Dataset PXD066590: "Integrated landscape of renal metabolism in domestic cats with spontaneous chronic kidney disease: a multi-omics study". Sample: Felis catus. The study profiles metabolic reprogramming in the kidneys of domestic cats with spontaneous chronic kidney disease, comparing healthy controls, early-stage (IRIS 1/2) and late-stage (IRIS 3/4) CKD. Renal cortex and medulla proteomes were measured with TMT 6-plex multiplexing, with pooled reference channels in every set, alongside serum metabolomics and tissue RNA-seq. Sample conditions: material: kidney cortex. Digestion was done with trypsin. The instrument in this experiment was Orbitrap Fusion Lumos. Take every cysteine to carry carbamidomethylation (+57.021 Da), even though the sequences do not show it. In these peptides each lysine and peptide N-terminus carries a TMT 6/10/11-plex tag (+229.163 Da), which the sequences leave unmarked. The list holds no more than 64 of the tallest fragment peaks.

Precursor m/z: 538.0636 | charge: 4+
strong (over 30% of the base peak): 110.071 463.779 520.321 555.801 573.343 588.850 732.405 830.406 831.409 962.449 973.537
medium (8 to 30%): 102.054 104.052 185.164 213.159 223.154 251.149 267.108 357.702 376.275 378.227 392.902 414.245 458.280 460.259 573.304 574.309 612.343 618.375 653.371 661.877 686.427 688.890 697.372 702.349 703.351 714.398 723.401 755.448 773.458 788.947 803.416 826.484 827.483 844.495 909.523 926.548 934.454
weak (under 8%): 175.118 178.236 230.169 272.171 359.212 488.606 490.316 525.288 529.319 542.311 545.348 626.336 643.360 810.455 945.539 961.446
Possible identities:
#1 ETLLSAEHIVIATGGRPR: 99%
Matched intensity: 72%; Backbone bonds with an ion: 15 of 17; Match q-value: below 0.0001; Protein: thioredoxin-disulfide reductase (NADPH) (TXNRD2, A0ABI7ZIH2); Organism: Felis catus; Precursor neutral mass: 2148.225 Da; Residues the ladder does not order: G14-R16
Fragment assignments: 102.054 (imm E), 110.071 (imm H), 175.118 (y1), 185.164 (IV-CO internal), 213.159 (IV internal), 223.154 (HI-CO internal), 230.169 (cleaved tag), 251.149 (HI internal), 267.108 (EH internal), 272.171 (y2), 357.702 (y7²⁺), 359.212 (b1), 392.902 (y11³⁺), 414.245 (y8²⁺), 460.259 (b2), 463.779 (y9²⁺), 488.606 (y14³⁺), 520.321 (y10²⁺), 525.288 (y5-NH3), 542.311 (y5), 545.348 (a3), 555.801 (b8²⁺), 573.343 (b3), 588.850 (y11²⁺), 612.343 (b9²⁺), 626.336 (y6-NH3), 643.360 (y6), 653.371 (y12²⁺), 661.877 (b10²⁺), 686.427 (b4), 688.890 (y13²⁺), 697.372 (y7-NH3), 714.398 (y7), 723.401 (y14-H2O²⁺), 732.405 (y14²⁺), 755.448 (b5-H2O), 773.458 (b5), 788.947 (y15²⁺), 810.455 (y8-NH3), 826.484 (b6-H2O), 827.483 (y8), 844.495 (b6), 909.523 (y9-NH3), 926.548 (y9), 945.539 (a7), 973.537 (b7)